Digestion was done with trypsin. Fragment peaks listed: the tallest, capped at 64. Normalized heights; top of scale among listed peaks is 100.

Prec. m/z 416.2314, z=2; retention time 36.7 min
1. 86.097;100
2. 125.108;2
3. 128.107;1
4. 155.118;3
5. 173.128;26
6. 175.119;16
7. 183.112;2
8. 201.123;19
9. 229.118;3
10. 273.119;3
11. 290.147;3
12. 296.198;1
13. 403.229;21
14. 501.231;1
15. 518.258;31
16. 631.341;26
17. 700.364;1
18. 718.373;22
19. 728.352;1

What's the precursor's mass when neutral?
830.448 Da, calculated as (m/z − 1.00728) × 2.

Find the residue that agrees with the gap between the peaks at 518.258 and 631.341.
With a residue mass of 113.084, leucine or isoleucine (L/I) matches the gap of 113.083.

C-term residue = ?
R = arginine.

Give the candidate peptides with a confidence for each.
LSIDIDR
Certainty: 0.99
Lower-ranked matches: none

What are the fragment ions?
86.097 [imm(L/I)] | 173.128 [a2] | 175.119 [y1] | 183.112 [b2-H2O] | 201.123 [b2] | 229.118 [internal ID] | 273.119 [y2-NH3] | 290.147 [y2] | 296.198 [b3-H2O] | 403.229 [y3] | 501.231 [y4-NH3] | 518.258 [y4] | 631.341 [y5] | 700.364 [y6-H2O] | 718.373 [y6]

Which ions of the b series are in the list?
b2.

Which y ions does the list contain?
y1, y2, y3, y4, y5 and y6.

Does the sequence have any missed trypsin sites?
Missed sites: 0.

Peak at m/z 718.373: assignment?
m/z 718.373 represents y6, namely the last 6 residues (SIDIDR), charge 1+.